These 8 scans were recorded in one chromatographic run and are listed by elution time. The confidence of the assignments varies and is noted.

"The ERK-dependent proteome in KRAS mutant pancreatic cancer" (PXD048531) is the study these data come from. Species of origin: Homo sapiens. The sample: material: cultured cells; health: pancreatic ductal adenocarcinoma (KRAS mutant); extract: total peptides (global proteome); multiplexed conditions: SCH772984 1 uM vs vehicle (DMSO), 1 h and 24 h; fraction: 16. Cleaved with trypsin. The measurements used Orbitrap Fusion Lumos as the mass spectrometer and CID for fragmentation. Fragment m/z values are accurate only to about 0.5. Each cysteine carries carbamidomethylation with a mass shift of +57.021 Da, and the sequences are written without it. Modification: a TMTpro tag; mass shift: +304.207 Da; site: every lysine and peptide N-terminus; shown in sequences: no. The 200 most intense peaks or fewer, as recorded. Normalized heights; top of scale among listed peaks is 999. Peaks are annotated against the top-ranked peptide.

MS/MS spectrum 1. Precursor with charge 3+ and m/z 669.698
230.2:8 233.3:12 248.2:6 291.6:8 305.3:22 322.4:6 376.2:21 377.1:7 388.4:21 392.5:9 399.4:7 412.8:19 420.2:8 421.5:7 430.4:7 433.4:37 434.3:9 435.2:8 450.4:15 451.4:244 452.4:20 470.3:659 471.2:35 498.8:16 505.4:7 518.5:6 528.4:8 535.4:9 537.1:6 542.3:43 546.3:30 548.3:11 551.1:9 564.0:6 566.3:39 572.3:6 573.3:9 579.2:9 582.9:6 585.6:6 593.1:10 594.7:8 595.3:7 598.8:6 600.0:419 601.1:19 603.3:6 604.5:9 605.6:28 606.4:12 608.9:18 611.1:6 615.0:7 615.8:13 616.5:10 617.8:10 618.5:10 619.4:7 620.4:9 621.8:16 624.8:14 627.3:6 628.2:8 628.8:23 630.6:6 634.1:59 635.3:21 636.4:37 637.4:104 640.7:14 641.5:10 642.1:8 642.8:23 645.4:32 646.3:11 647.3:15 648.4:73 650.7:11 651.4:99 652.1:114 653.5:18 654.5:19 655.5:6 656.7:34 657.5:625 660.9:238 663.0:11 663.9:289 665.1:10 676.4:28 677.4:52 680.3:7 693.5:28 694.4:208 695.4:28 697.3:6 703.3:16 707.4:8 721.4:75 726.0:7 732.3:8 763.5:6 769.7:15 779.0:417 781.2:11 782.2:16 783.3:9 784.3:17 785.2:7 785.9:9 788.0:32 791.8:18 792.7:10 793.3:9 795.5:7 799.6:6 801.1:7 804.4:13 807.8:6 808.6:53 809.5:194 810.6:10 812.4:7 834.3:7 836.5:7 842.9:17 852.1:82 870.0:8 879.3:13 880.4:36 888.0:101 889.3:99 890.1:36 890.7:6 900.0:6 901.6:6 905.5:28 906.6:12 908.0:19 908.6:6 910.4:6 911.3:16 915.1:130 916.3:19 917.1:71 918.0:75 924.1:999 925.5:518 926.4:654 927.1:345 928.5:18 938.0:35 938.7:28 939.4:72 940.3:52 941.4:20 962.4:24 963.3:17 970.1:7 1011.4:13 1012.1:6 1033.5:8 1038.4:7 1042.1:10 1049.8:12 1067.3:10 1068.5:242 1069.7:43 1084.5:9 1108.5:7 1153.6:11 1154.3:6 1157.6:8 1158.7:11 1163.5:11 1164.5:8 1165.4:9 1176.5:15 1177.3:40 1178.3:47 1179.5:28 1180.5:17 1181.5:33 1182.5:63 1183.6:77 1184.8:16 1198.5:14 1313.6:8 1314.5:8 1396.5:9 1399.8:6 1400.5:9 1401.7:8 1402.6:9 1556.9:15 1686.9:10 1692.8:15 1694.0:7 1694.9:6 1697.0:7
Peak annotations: y1 (451.4) | y2 (566.3) | y3 (694.4) | y4 (809.5) | y7 (1068.5) | y8 (1183.6) | y9(2+) (808.6) | b3(2+) (470.3) | b5(2+) (542.3) | b6(2+) (600.0) | b7(2+) (657.5) | b8(2+) (721.4) | b9(2+) (779.0) | y1-H2O (433.4) | y3-H2O (676.4) | y3-NH3 (677.4) | b7-H2O(2+) (648.4) | parent-H2O(3+) (663.9) | y1-H2O+i (434.3) | y1+i (452.4) | y3+i (695.4) | y4+i (810.6) | y7+i (1069.7)
First choice: SKN[+0.9840]GSDDQDK
Estimated confidence: high, 99%
Theoretical neutral mass: 2006.0738 Da
From protein: Kinectin (KTN1, Q86UP2)
Residues: 170-179

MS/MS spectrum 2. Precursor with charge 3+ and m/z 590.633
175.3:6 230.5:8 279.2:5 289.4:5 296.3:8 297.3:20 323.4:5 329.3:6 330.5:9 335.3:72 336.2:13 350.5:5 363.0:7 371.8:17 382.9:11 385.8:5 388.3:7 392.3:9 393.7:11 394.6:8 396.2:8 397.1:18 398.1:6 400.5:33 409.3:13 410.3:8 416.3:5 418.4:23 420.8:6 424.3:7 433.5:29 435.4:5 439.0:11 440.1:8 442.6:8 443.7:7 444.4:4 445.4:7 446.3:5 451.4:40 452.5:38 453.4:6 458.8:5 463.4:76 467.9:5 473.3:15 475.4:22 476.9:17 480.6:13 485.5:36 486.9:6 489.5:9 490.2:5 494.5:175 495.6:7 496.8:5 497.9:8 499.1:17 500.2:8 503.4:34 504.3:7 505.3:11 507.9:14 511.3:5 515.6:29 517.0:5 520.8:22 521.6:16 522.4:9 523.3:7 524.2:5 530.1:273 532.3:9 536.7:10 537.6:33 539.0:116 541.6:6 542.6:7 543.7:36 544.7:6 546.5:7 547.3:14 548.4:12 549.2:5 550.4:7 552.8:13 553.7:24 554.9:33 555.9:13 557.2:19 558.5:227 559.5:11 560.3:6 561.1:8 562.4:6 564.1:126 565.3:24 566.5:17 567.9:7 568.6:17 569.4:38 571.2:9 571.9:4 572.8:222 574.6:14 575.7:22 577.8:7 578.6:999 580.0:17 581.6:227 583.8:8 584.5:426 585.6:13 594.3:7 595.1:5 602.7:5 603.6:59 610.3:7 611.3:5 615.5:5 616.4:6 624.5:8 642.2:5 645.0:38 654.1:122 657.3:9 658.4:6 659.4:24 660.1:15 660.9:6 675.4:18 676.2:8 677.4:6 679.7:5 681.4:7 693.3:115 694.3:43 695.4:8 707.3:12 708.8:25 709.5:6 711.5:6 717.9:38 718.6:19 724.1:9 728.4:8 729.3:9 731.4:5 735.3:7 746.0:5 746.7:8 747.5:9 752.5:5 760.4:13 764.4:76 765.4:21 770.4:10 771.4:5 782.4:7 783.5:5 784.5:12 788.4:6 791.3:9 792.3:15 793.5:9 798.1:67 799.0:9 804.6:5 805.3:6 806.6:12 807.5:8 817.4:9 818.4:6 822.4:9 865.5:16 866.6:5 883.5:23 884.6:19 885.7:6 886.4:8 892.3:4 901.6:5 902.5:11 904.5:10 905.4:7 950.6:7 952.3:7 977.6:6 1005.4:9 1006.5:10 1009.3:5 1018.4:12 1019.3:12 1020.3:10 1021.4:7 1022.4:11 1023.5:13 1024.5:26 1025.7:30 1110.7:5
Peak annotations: y2 (335.3) | y3 (463.4) | y4 (564.1) | y5 (693.3) | y6 (764.4) | y7(2+) (433.5) | b1 (418.4) | b2 (475.4) | b4 (659.4) | b8(2+) (503.4) | b9(2+) (539.0) | b10(2+) (603.6) | b11(2+) (654.1) | b12(2+) (717.9) | b13(2+) (798.1) | b8-H2O(2+) (494.5) | b9-H2O(2+) (530.1) | b11-H2O(2+) (645.0) | parent-H2O(3+) (584.5) | y5+i (694.3) | y6+i (765.4)
First choice: LGPSTGSTAETQCR with an M+1 precursor
Estimated confidence: high, 99%
Theoretical neutral mass: 1767.8746 Da
From protein: Zinc finger CCCH domain-containing protein 13 (ZC3H13, Q5T200)
Residues: 30-43

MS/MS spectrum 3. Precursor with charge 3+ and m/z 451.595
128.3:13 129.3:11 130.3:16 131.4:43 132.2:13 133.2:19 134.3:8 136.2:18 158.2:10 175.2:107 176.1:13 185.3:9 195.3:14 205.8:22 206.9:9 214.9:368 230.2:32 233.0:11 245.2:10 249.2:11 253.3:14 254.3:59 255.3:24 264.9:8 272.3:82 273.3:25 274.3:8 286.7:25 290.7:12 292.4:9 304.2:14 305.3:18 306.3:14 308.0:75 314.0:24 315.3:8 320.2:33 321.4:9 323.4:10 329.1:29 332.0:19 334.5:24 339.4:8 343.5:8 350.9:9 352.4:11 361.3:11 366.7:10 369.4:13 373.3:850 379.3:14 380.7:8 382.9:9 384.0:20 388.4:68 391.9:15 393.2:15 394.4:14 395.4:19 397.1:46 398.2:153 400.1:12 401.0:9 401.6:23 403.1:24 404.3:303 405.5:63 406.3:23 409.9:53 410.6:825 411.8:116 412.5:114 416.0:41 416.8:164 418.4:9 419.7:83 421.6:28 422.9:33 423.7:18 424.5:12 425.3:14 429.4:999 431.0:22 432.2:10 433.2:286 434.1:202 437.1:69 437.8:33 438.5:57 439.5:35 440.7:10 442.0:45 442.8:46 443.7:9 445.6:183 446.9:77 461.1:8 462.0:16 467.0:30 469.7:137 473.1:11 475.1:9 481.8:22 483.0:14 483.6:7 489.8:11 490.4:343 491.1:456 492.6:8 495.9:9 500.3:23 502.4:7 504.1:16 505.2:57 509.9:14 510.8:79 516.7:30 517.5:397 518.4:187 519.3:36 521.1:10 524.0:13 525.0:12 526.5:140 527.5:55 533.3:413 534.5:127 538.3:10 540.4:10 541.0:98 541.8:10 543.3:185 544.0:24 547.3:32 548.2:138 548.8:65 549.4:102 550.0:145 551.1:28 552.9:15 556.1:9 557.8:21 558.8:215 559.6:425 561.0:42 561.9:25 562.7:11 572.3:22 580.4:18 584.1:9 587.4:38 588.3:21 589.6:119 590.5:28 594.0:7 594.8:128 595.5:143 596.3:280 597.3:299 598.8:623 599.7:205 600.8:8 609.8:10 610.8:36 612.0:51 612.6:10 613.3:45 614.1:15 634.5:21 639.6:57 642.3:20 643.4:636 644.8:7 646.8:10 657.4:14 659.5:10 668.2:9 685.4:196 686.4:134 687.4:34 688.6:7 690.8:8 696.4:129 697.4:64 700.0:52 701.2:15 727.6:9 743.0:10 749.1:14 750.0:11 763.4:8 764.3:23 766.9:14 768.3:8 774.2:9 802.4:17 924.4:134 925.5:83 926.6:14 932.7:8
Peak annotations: y1 (175.2) | y3(2+) (214.9) | y4 (543.3) | y6(2+) (410.6) | b1 (404.3) | b2 (533.3) | b3 (696.4) | b5 (924.4) | b6(2+) (541.0) | b7(2+) (589.6) | y2 or y4(2+) (272.3) | parent-H2O(3+) (445.6) | b2+i (534.5) | b3+i (697.4) | b5+i (925.5)
First choice: VEYIDRPR with an M+1 precursor
Estimated confidence: fairly high, 90%
Theoretical neutral mass: 1350.7580 Da
From protein: BTB/POZ domain-containing protein 1 (BTBD1, Q9H0C5)
Residues: 315-322

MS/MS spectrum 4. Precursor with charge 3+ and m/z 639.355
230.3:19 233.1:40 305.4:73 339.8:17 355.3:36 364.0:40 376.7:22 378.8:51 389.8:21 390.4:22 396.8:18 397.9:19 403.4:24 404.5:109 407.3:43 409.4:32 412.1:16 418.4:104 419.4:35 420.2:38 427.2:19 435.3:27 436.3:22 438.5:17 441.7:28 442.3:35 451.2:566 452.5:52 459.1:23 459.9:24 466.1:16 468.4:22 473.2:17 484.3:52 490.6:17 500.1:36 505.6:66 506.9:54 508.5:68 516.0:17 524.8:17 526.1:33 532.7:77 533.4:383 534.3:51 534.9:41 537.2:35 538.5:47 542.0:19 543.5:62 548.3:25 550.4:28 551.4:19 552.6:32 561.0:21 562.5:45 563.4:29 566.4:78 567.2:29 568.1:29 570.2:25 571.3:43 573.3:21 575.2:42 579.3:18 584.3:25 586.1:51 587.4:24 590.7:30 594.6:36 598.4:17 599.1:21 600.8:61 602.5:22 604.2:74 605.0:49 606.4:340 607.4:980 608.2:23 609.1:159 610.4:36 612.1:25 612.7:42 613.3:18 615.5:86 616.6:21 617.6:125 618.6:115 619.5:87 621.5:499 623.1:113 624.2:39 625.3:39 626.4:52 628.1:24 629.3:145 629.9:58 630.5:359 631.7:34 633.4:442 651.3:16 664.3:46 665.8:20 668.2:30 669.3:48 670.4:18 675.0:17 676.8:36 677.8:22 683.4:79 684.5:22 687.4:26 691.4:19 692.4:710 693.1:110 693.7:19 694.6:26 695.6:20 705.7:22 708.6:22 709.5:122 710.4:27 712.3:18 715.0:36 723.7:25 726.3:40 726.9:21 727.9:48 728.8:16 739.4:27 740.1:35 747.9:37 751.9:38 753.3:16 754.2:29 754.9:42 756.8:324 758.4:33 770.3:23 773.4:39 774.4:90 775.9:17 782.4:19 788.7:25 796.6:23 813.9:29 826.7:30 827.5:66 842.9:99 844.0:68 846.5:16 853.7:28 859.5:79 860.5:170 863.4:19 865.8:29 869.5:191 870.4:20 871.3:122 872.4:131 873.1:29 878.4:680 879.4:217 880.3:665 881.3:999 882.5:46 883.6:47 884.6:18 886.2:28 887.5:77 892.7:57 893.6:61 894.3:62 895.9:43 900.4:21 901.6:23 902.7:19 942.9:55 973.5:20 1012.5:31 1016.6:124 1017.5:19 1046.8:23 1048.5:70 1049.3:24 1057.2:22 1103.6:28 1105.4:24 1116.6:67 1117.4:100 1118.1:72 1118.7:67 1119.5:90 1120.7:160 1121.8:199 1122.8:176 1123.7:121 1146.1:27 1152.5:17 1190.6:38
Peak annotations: y6 (629.3) | y9(2+) (451.2) | y12(2+) (615.5) | y14(2+) (692.4) | y15(2+) (756.8) | b1 (404.5) | b2 (533.4) | b3 (630.5) | b4 (687.4) | b5 (774.4) | b6 (887.5) | b7 (1016.6) | b8 (1103.6) | b14(2+) (842.9) | y7-NH3 (709.5) | b6-H2O (869.5) | parent-H2O(3+) (633.4) | b2+i (534.3) | y7-NH3+i (710.4) | b6-H2O+i (870.4) | b7+i (1017.5)
First choice: VEPGSLESSPGLGR[+14.0157]GR
Estimated confidence: fairly high, 85%
Theoretical neutral mass: 1915.0448 Da
From protein: La-related protein 4B (LARP4B, Q92615)
Residues: 480-495

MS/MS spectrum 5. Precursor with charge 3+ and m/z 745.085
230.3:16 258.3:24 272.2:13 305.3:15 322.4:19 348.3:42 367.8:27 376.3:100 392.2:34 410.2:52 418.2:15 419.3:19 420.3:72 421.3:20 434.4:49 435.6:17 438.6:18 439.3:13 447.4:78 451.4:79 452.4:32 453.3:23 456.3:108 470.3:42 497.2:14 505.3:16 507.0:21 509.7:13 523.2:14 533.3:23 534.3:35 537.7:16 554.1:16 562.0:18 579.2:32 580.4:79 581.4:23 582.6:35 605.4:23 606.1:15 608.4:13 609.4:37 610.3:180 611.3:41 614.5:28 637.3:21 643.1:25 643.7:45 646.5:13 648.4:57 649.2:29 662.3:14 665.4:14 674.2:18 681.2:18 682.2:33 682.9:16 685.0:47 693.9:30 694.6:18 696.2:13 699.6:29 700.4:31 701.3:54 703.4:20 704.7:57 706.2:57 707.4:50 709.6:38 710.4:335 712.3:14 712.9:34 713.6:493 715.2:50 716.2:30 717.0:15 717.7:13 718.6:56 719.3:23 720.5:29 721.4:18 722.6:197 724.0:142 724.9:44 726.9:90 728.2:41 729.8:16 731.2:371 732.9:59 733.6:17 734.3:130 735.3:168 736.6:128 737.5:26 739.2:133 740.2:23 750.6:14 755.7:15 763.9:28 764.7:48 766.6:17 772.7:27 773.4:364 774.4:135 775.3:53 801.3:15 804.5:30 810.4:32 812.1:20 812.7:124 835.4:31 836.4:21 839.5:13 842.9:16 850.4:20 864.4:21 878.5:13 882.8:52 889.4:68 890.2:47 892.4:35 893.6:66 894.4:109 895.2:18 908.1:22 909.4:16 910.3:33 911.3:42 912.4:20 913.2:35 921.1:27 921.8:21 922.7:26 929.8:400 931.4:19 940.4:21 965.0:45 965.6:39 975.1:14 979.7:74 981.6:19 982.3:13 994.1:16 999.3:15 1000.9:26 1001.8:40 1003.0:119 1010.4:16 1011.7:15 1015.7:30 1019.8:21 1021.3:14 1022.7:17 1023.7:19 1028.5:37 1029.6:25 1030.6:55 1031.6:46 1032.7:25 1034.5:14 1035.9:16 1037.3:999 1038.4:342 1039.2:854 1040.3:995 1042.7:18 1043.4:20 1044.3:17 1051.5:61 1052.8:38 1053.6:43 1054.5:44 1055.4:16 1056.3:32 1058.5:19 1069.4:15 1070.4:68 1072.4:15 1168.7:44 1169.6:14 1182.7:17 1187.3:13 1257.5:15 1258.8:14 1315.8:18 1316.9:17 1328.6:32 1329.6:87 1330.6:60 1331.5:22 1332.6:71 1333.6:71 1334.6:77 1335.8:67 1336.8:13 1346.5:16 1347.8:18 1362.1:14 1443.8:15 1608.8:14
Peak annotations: y4 (456.3) | y13(2+) (731.2) | y14(2+) (812.7) | y15(2+) (894.4) | y16(2+) (929.8) | b1 (376.3) | b2 (447.4) | b3 (610.3) | b4 (773.4) | b7 (1054.5) | b3+i (611.3) | b4+i (774.4) | b7+i (1055.4)
First choice: AAYYPPSQIAQLR[+14.0157]PSPR
Estimated confidence: medium, 80%
Other contenders: AAYYPPSQIAQLRPSPR[+14.0157], very low, 5%
From protein: Polyadenylate-binding protein 1 (PABPC1, P11940)
Residues: 420-436

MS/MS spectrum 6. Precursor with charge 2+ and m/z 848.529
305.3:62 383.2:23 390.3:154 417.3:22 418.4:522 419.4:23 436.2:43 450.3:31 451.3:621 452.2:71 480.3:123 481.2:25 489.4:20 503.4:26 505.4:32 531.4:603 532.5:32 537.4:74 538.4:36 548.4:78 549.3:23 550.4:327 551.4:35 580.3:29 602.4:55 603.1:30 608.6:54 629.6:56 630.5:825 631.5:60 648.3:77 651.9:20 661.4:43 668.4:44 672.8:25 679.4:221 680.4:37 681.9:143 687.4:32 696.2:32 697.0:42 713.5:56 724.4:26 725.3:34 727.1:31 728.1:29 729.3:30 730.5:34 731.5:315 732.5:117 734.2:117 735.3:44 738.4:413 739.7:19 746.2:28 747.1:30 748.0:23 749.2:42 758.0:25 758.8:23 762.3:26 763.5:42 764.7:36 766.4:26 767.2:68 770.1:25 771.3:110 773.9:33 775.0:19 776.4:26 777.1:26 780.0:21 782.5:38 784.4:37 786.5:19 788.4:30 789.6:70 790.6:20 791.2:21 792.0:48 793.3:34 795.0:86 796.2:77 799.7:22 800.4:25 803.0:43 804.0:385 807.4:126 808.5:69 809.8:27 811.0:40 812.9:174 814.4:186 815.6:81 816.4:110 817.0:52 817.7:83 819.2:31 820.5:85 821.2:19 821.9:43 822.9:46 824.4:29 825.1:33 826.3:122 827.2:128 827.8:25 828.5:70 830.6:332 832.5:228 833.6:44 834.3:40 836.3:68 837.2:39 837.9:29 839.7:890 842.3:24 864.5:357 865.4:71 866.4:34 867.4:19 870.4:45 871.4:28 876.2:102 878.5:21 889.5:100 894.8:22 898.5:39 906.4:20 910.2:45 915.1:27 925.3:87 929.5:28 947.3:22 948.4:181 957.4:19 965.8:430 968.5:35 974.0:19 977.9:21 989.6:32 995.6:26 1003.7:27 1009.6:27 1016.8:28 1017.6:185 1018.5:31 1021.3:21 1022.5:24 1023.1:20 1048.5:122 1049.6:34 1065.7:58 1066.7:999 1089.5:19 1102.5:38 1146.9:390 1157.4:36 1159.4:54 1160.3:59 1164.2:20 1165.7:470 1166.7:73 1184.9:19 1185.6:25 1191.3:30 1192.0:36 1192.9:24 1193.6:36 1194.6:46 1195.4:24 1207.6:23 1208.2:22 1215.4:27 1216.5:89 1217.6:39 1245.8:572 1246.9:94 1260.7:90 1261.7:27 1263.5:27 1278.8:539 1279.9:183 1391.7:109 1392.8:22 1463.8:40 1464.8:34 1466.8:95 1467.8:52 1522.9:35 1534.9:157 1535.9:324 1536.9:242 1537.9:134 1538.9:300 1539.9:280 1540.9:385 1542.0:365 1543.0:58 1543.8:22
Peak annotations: y1 (451.3) | y2 (550.4) | y3 (679.4) | y4 (807.4) | y5 (864.5) | y6 (965.8) | y7 (1066.7) | y8 (1165.7) | y9 (1278.8) | b1 (418.4) | b2 (531.4) | b3 (630.5) | b4 (731.5) | b5 (832.5) | b6 (889.5) | b7 (1017.6) | b9 (1245.8) | y3-H2O (661.4) | y7-H2O (1048.5) | y9-H2O (1260.7) | b4-H2O (713.5) | a1 (390.3) | a2 (503.4) | a3 (602.4) | parent-H2O(2+) (839.7) | b1+i (419.4) | y1+i (452.2) | y2+i (551.4) | b3+i (631.5) | y3+i (680.4) | b4+i (732.5) | y4+i (808.5) | b5+i (833.6) | y5+i (865.4) | b7+i (1018.5) | y8+i (1166.7) | b9+i (1246.9) | y9+i (1279.9)
First choice: LLVTTGQEVK
Estimated confidence: high, 99%
Theoretical neutral mass: 1695.0428 Da
From protein: Exportin-2 (CSE1L, P55060)
Residues: 300-309

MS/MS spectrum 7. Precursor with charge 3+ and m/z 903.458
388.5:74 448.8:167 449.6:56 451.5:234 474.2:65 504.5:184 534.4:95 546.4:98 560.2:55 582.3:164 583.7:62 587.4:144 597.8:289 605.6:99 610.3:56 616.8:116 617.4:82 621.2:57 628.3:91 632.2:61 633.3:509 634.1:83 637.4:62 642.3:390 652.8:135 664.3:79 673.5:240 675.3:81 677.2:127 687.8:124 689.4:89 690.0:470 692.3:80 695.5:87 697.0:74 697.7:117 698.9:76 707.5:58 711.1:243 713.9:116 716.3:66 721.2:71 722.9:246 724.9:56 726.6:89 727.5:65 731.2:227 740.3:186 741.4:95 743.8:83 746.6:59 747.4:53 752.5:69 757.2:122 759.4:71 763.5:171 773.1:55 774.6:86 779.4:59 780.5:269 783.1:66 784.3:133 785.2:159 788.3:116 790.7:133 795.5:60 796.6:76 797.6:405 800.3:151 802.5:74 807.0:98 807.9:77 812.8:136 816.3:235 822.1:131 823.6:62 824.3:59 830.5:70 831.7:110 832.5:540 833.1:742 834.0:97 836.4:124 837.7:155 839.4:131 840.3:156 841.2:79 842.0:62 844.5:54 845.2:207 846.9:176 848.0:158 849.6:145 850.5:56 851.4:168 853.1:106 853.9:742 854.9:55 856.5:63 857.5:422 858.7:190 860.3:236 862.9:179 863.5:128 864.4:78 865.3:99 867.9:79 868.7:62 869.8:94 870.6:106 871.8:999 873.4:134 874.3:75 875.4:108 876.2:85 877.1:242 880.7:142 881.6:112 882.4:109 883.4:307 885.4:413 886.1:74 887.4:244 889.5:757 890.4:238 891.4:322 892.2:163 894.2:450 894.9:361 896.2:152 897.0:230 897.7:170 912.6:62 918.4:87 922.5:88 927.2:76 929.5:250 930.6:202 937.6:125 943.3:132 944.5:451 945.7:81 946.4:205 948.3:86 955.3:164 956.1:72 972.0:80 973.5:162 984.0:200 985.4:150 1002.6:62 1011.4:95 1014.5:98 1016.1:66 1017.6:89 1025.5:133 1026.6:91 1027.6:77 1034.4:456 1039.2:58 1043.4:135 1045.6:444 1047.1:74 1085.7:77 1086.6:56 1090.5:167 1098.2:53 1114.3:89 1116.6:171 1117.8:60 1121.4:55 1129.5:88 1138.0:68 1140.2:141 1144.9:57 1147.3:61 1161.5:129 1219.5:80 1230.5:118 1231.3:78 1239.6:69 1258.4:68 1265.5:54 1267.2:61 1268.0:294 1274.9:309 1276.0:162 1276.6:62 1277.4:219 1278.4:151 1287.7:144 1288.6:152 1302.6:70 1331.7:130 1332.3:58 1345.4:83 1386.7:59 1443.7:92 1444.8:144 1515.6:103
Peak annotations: y4 (474.2) | y6 (721.2) | y8 (955.3) | y11 (1287.7) | y12 (1386.7) | y13 (1443.7) | y14(2+) (773.1) | y17(2+) (946.4) | b2 (546.4) | b3 (617.4) | b6 (929.5) | b9(2+) (633.3) | b11(2+) (711.1) | b14(2+) (877.1) | b21(2+) (1267.2) | y8+i (956.1)
First choice: LQAAQLPHTGVFGQSFSCPSDR with an M+1 precursor
Estimated confidence: very low, 30%

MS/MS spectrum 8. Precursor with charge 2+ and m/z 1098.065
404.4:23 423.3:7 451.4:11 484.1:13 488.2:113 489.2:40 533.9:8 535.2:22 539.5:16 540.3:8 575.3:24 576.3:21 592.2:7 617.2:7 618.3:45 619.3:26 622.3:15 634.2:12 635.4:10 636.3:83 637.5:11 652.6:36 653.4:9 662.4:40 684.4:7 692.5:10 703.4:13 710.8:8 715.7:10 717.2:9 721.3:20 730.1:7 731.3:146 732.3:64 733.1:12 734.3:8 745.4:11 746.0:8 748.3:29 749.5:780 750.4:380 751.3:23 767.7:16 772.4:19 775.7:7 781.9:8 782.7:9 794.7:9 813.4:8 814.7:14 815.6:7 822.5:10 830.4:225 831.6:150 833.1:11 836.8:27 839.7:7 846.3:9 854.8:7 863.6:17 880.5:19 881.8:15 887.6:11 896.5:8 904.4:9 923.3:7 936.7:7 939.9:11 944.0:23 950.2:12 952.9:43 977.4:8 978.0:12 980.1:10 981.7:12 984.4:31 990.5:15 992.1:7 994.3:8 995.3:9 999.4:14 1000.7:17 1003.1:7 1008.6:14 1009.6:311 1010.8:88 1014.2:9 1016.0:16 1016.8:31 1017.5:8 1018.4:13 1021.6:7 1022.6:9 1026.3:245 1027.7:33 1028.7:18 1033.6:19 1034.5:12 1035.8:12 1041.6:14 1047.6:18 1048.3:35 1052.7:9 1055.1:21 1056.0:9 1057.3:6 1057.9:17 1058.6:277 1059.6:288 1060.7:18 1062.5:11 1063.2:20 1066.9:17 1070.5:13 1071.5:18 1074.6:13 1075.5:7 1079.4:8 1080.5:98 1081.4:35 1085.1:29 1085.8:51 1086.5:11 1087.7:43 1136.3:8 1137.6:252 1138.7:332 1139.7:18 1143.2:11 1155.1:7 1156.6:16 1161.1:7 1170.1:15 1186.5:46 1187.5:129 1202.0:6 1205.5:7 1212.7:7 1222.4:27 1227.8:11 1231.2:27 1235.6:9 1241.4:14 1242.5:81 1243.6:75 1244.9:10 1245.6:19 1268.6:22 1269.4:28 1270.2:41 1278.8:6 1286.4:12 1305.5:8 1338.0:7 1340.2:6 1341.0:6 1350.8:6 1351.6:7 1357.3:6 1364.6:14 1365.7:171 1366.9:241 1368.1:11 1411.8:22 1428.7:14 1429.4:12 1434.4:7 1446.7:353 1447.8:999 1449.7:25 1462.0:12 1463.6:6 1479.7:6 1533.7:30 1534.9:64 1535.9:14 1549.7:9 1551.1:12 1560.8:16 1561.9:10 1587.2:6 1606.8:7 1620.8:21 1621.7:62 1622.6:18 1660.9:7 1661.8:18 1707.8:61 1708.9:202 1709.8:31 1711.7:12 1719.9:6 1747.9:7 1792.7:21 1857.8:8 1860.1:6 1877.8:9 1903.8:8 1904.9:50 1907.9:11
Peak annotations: y4 (488.2) | y5 (575.3) | y6 (662.4) | y8 (830.4) | y10 (1058.6) | y11 (1186.5) | y13 (1446.7) | b1 (404.4) | b2 (535.2) | b3 (636.3) | b4 (749.5) | b6 (1009.6) | b7 (1137.6) | b9 (1365.7) | b11 (1533.7) | b12 (1620.8) | b13 (1707.8) | b3-H2O (618.3) | b4-H2O (731.3) | y4+i (489.2) | b3+i (637.5) | b4-H2O+i (732.3) | b4+i (750.4)
First choice: VMTIPYQPMPASSPVIC
Estimated confidence: high, 99%
Theoretical neutral mass: 2194.1161 Da
From protein: Poly(rC)-binding protein 1 (PCBP1, Q15365)
Residues: 178-194